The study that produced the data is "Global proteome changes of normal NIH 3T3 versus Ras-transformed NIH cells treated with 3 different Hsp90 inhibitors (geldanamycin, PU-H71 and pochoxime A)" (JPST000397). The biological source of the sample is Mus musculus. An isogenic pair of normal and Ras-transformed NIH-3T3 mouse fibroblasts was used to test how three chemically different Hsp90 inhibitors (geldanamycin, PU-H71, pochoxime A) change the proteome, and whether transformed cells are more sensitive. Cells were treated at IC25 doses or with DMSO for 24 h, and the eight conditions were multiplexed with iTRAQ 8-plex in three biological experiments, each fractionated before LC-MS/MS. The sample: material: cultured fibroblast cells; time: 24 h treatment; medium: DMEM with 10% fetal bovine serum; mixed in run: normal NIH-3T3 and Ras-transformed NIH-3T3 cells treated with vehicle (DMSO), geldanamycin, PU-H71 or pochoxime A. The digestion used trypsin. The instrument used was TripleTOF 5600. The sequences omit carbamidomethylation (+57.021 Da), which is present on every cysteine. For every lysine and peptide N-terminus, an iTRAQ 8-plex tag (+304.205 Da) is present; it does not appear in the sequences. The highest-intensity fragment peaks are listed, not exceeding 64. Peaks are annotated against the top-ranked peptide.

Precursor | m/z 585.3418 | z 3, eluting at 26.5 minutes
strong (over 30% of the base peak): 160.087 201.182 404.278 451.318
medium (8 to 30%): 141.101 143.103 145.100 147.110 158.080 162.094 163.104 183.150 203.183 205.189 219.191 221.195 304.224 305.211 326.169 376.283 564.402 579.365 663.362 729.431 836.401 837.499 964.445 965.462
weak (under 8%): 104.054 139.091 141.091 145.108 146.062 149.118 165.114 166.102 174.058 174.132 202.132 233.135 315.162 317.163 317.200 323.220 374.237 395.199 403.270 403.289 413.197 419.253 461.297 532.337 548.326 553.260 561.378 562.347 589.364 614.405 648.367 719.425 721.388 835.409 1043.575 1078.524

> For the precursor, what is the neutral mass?
The calculation (m/z − 1.00728) × 3 returns 1753.004 Da.

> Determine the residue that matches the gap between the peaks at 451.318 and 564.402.
gap=113.084; residue=leucine or isoleucine (L/I); residue mass=113.084

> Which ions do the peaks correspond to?
* 305.21 = whole tag
* 326.17 = int(PLD)
* 376.28 = a1
* 404.28 = b1
* 419.25 = y5^2
* 451.32 = y1
* 564.40 = y2
* 837.50 = y5
* 1043.58 = b8-H2O

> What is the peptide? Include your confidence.
VPLDSTGSELK (prob. 0.99)

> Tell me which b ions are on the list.
b1.

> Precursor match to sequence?
The theoretical value, m/z 585.3434, yields a relative error of -2.7 ppm.

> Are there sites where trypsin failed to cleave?
No.